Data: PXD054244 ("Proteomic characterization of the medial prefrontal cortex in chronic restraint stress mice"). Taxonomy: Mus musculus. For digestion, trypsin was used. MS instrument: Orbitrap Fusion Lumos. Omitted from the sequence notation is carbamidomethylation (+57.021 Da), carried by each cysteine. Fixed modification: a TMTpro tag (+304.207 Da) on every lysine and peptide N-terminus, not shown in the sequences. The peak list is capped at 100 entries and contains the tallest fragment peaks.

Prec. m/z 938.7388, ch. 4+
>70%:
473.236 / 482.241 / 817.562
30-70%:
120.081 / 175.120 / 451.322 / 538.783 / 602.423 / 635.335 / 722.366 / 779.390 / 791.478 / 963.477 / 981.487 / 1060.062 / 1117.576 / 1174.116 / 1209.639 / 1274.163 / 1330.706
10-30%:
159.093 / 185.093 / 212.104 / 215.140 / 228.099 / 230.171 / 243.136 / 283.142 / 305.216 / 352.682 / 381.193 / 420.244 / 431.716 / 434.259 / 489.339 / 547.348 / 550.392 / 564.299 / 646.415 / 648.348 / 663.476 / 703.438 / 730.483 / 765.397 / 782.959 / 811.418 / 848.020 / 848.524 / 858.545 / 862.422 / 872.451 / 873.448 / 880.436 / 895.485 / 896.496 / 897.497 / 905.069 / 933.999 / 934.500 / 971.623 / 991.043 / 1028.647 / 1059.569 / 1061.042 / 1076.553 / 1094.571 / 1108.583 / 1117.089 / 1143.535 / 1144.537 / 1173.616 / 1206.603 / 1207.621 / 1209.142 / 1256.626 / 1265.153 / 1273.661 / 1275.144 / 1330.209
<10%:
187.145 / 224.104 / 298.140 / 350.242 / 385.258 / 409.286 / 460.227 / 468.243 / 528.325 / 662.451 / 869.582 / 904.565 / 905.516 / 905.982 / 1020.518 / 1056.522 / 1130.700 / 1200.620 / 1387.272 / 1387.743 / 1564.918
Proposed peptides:
#1 EIVGWSNKDGDGIFSPGGAISNMYSIMAAR (confidence 90%)
Modified residues: only the fixed ones
Calculated mass: 3750.8995 Da
Error: +7.1 ppm
Intensity explained: 16%
Cleavages seen: 10 of 29
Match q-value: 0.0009
Species: Mus musculus
Order not fixed by the main ion series: W5-G12, I13-A19, S21-M23, S25-A29
What each peak is:
963.477: y19-NH3++
120.081: imm. F
175.120: y1+
934.500: b12++ M+1
1144.537: y10+ M+1
1143.535: y10+
811.418: y7+
703.438: b4+
896.496: b11-H2O++
434.259: b1+
646.415: b3+
1256.626: y11+
547.348: b2+
305.216: whole tag
159.093: imm. W
933.999: b12++
648.348: y6+